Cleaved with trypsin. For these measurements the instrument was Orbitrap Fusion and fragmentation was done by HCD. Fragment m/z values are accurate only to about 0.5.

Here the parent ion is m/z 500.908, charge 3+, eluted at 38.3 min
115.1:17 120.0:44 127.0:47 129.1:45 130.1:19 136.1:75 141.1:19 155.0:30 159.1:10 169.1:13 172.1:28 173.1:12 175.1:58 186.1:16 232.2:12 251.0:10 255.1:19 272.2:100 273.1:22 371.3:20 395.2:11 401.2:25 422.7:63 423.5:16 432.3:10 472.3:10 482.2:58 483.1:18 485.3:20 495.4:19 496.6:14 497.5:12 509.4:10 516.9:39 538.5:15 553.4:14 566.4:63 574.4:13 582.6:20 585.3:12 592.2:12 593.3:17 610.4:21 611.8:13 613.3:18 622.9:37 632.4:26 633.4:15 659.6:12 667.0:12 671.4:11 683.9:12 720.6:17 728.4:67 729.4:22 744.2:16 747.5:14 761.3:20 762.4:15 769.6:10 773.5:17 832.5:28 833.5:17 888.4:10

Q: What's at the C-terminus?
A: That is arginine (R).

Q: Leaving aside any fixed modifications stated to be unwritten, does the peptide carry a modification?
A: No, none.

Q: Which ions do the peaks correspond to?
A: 272.2 b2 | 136.1 immonium Y | 728.4 b6 | 175.1 y1 | 482.2 y4 | 129.1 a1 | 401.2 b3 | 729.4 b6 M+1 | 610.4 y5 | 255.1 b2-17 | 483.1 y4 M+1 | 613.3 b5 | 593.3 y5-17 | 773.5 y6 | 232.2 y2 | 395.2 y3 | 888.4 y7

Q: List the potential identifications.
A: RDEVIDYQSYGR (confidence 99%)

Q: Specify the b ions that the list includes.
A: b2, b3, b5 and b6.